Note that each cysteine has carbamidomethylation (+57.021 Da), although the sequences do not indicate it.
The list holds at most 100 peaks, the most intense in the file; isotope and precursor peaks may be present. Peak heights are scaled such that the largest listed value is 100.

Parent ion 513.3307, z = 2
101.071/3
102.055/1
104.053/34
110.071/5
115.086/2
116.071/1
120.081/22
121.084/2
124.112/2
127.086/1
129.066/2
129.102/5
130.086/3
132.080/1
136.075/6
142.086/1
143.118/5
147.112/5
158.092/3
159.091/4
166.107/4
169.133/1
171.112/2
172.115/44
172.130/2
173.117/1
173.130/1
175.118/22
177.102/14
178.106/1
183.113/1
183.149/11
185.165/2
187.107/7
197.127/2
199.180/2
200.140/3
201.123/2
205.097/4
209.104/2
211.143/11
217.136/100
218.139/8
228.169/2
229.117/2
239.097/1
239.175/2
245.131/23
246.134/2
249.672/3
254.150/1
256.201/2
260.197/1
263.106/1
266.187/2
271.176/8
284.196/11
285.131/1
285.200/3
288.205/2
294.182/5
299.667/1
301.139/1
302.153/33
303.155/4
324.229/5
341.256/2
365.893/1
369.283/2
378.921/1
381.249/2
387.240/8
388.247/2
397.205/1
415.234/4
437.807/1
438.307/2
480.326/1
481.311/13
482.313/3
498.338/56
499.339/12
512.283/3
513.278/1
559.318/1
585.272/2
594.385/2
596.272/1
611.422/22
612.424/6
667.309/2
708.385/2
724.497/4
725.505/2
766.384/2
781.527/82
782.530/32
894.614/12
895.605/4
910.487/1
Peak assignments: M immonium at 104.053, LG-CO internal at 143.118, y1-NH3 at 158.092, LG internal at 171.112, y1 at 175.118, IP-CO internal at 183.149, IP internal at 211.143, a2 at 217.136, a2 isotope at 218.139, b2 at 245.131, b2 isotope at 246.134, y4^2 at 249.672, y2-NH3 at 271.176, LGL internal at 284.196, LGL internal isotope at 285.200, y2 at 288.205, b3 at 302.153, b3 isotope at 303.155, LIP internal at 324.229, GLIP internal at 381.249, a4 at 387.240, a4 isotope at 388.247, b4 at 415.234, y4-H2O at 480.326, y4-NH3 at 481.311, y4-NH3 isotope at 482.313, y4 at 498.338, y4 isotope at 499.339, y5 at 611.422, y5 isotope at 612.424, y7 at 781.527, y7 isotope at 782.530, y8 at 894.614
Peptide: MLGLIPILR
Certainty: very high
Theoretical neutral mass: 1024.6467 Da | Error: +0.1 ppm | Matched intensity: 71% | Bond coverage: 7 of 8 | Residues the ladder does not order: P6-I7

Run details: Cleaved with trypsin. Instrument used: Q Exactive. Fragmentation used: HCD.